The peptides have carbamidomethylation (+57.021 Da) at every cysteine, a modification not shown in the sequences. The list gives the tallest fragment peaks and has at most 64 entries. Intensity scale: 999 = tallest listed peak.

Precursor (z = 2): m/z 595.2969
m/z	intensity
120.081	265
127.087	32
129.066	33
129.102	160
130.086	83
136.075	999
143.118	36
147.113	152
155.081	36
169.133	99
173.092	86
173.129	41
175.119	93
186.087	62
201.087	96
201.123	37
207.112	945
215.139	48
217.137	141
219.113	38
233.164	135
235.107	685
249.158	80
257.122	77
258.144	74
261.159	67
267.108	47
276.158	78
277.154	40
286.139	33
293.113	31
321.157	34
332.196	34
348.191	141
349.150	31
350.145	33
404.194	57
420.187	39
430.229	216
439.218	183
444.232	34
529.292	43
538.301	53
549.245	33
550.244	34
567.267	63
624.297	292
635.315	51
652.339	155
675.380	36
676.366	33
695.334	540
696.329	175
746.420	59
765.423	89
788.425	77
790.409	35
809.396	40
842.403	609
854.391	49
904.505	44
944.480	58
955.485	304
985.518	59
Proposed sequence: no reliable match

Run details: Proteolysis was carried out with trypsin. Measured on Q Exactive HF (HCD).